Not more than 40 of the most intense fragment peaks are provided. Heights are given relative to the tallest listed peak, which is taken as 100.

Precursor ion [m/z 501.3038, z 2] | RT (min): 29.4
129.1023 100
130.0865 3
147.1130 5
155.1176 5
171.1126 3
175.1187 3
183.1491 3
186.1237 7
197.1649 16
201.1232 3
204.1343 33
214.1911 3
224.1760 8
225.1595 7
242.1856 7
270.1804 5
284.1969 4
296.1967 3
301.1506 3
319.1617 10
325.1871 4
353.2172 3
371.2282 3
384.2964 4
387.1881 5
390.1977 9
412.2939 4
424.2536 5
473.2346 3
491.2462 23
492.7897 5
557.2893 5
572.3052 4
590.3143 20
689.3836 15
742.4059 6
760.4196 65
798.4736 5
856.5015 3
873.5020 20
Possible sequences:
1) KIAVVTADGK 99%
Error: +1.3 ppm; Protein match: Ribosome-recycling factor, mitochondrial (MRRF, Q96E11); Position in protein: 118-127; Order taken from the database: none
Fragment ions:
129.1023 100 y1-18
130.0865 3 y1-17
147.1130 5 y1
155.1176 5 n/a
171.1126 3 internal AV
175.1187 3 n/a
183.1491 3 n/a
186.1237 7 y2-18
197.1649 16 n/a
201.1232 3 internal VT
204.1343 33 y2
214.1911 3 a2
224.1760 8 b2-18
225.1595 7 b2-17
242.1856 7 b2
270.1804 5 internal AVV
284.1969 4 internal IAV
296.1967 3 b3-17
301.1506 3 y3-18
319.1617 10 y3
325.1871 4 n/a
353.2172 3 n/a
371.2282 3 internal AVVT
384.2964 4 a4
387.1881 5 internal VTAD
390.1977 9 y4
412.2939 4 b4
424.2536 5 n/a
473.2346 3 y5-18
491.2462 23 y5
492.7897 5 prec-17^2
557.2893 5 n/a
572.3052 4 y6-18
590.3143 20 y6
689.3836 15 y7
742.4059 6 y8-18
760.4196 65 y8
798.4736 5 b8
856.5015 3 n/a
873.5020 20 y9

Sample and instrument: In terms of species, the sample is from Homo sapiens. The data were collected using HCD fragmentation.